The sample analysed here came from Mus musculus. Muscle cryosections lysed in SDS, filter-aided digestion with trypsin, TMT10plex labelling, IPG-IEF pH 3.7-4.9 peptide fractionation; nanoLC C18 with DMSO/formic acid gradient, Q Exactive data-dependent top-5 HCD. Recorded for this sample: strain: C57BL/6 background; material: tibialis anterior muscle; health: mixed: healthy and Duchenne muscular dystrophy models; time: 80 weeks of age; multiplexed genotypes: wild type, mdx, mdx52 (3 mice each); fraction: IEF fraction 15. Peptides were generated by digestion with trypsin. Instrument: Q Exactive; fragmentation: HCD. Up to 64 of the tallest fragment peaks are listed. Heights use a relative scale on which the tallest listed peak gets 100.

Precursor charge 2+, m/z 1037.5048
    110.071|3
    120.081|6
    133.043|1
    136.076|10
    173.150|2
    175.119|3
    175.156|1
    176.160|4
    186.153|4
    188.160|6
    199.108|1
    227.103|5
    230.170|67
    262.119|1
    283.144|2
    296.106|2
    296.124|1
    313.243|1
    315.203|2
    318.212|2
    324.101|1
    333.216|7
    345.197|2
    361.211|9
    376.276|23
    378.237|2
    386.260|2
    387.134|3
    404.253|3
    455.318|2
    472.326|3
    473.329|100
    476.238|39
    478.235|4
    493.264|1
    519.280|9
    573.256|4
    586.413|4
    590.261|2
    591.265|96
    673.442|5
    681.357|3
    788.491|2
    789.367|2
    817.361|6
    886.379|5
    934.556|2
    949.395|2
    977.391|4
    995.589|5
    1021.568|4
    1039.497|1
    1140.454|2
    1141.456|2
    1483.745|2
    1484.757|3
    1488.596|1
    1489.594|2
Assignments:
376.276 → y1 +K[TMT6plex]
473.329 → y2 +P
586.413 → y3 +L
673.442 → y4 +S
934.556 → y6 +FN
1483.745 → y10
361.211 → b1 +[TMT6plex]-M
476.238 → b2 +D
591.265 → b3 +D
817.361 → b5 +PE
977.391 → b6 +C[Carbamidomethyl]
1140.454 → b7 +Y
1488.596 → b10 +FNS
455.318 → y2-H2O
573.256 → b3-H2O
333.216 → a1
789.367 → a5
949.395 → a6
199.108 → PE-CO internal
227.103 → PE internal
262.119 → FN internal
296.106 → C[Carbamidomethyl]Y-CO internal
324.101 → C[Carbamidomethyl]Y internal
387.134 → PEC[Carbamidomethyl] internal
120.081 → imm. F
133.043 → imm. C(cam)
136.076 → imm. Y
230.170 → cleaved tag
1141.456 → b7 iso1
1484.757 → y10 iso1
Possible sequences:
1. [TMT6plex]-MDDPEC[Carbamidomethyl]YFNSLPK[TMT6plex]: very high, 99%
Molecular formula: C86[13C]8H142N18[15N]2O28S2
Theoretical neutral mass: 2072.9953 Da
Precursor error: -0.1 ppm
Share of listed intensity explained: 84%
Protein: Kynurenine--oxoglutarate transaminase 3 (Kyat3, Q71RI9)
Position in protein: 333-345
Taxon: Mus musculus